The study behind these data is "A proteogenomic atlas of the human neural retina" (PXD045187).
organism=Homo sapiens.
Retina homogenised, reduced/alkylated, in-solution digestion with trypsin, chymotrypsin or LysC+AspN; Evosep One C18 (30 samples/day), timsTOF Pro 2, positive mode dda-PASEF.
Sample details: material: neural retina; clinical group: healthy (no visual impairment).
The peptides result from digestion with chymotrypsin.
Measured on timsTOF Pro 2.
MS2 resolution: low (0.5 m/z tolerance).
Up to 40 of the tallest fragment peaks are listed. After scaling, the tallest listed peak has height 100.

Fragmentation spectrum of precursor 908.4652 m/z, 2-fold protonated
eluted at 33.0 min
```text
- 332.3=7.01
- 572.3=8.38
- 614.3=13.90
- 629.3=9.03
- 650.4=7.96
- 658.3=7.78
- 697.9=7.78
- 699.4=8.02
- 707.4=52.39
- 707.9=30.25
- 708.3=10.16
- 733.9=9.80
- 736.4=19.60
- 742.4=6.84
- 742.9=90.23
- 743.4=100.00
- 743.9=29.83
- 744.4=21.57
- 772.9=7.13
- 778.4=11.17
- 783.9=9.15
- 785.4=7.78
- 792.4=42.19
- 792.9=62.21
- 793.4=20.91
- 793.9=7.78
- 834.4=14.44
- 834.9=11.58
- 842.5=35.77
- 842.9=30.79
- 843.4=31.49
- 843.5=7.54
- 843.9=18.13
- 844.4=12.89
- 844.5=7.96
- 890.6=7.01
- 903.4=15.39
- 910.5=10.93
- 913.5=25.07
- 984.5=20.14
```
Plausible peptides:
  LDC[+57.0215]IRAIAANEADAVTL [almost certain, 99%]
PTMs: carbamidomethylation on C3; Monoisotopic mass: 1814.9196 Da; Error: -2.1 ppm; Matched intensity: 42%; Backbone bonds with an ion: 8 of 16; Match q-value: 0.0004; Organism: Homo sapiens; Precursor neutral mass: 1814.916 Da; Residues whose order the peaks leave open: L1-R5, A6-I7, N10-E11, A12-D13, T16-L17
Peak annotations:
```text
- 332.3=7.01 <y3>
- 572.3=8.38 <y6-NH3>
- 614.3=13.90 <b11 2+>
- 629.3=9.03 <unassigned>
- 650.4=7.96 <unassigned>
- 658.3=7.78 <b5>
- 697.9=7.78 <unassigned>
- 699.4=8.02 <unassigned>
- 707.4=52.39 <b13 2+>
- 707.9=30.25 <unassigned>
- 708.3=10.16 <unassigned>
- 733.9=9.80 <unassigned>
- 736.4=19.60 <unassigned>
- 742.4=6.84 <unassigned>
- 742.9=90.23 <b14 2+>
- 743.4=100.00 <unassigned>
- 743.9=29.83 <unassigned>
- 744.4=21.57 <unassigned>
- 772.9=7.13 <unassigned>
- 778.4=11.17 <unassigned>
- 783.9=9.15 <unassigned>
- 785.4=7.78 <y15-H2O 2+>
- 792.4=42.19 <b15 2+>
- 792.9=62.21 <unassigned>
- 793.4=20.91 <unassigned>
- 793.9=7.78 <unassigned>
- 834.4=14.44 <unassigned>
- 834.9=11.58 <unassigned>
- 842.5=35.77 <b7>
- 842.9=30.79 <b16 2+ or y16-H2O 2+>
- 843.4=31.49 <unassigned>
- 843.5=7.54 <unassigned>
- 843.9=18.13 <unassigned>
- 844.4=12.89 <unassigned>
- 844.5=7.96 <unassigned>
- 890.6=7.01 <unassigned>
- 903.4=15.39 <y9>
- 910.5=10.93 <unassigned>
- 913.5=25.07 <b8>
- 984.5=20.14 <b9>
```